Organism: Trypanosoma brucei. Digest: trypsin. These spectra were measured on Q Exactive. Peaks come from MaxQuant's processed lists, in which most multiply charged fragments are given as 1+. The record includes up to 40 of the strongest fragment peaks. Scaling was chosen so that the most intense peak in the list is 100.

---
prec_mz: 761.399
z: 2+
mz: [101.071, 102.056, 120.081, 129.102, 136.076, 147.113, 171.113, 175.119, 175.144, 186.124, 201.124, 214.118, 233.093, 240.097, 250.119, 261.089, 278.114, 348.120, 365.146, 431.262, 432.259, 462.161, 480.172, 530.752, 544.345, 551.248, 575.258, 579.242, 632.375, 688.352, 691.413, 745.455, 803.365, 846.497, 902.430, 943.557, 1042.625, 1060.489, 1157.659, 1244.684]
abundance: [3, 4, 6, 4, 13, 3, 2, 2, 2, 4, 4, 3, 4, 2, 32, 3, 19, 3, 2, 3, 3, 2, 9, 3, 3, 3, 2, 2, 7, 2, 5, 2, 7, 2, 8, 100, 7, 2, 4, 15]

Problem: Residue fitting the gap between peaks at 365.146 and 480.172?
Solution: Gap: 115.026 | Match: asparagine (N) with deamidation | Residue mass: 115.027

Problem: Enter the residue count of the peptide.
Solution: 14 amino acid residues.

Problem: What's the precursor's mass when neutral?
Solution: 1520.783 Da, where the mass equals 2 times (m/z − 1.00728).

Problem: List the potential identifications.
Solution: NYSN[+0.9840]VPTISIVTGR [99%]

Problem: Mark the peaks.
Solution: 175.119 [y1], 432.259 [y4], 632.375 [y6], 745.455 [y7], 846.497 [y8], 943.557 [y9], 1042.625 [y10], 1157.659 [y11], 1244.684 [y12], 278.114 [b2], 365.146 [b3], 480.172 [b4], 579.242 [b5], 261.089 [b2-NH3], 348.120 [b3-NH3], 462.161 [b4-H2O], 250.119 [a2], 551.248 [a5], 201.124 [int IS], 136.076 [imm(Y)]